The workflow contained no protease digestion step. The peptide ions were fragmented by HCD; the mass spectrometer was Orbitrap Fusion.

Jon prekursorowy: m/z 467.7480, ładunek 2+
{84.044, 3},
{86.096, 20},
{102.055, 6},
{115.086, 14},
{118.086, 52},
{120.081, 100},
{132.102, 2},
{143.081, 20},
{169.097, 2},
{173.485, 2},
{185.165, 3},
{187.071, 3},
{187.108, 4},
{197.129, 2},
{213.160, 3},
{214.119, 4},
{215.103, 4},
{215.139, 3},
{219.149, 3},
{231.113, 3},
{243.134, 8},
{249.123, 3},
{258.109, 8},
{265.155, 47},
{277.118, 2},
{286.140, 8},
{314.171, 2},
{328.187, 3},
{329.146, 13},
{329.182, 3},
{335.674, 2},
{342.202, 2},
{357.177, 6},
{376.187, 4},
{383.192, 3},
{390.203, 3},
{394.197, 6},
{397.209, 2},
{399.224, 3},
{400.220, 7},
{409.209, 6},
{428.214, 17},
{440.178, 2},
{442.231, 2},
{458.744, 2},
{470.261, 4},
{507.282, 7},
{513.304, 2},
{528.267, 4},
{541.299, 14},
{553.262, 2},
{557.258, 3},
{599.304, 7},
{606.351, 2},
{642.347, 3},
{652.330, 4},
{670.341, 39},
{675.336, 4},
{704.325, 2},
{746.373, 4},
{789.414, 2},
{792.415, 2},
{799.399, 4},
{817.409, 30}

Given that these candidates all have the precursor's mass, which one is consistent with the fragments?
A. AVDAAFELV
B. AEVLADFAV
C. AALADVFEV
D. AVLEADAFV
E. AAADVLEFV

Choice E, AAADVLEFV. Tally of matched b and y ions: 7 for A, 4 for B, 7 for C, 5 for D and 13 for E.

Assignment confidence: 99%
Peaks accounted for:
  120.081 imm F
  118.086 y1
  265.155 y2
  670.341 b7
  817.409 b8
  86.096 imm L/I
  143.081 b2
  428.214 b5
  115.086 a2
  541.299 b6
  329.146 b4
  258.109 internal AAD
  243.134 internal LE
  286.140 internal ADV
  507.282 y4
  400.220 a5
  102.055 imm E
  357.177 internal AADV
  394.197 y3
  652.330 b7-H2O
  376.187 y3-H2O
  214.119 b3
  799.399 b8-H2O
  215.103 internal DV
  187.108 internal DV-CO
  213.160 internal VL
  84.044 imm E-H2O
  399.224 internal ADVL
  215.139 internal LE-CO
  328.187 internal DVL
  249.123 internal EF-CO
  187.071 internal AD
  390.203 internal LEF
  185.165 internal VL-CO
  642.347 a7
  342.202 internal VLE
  792.415 y7
  513.304 a6
  789.414 a8
  458.744 p-H2O++
  277.118 internal EF
  606.351 y5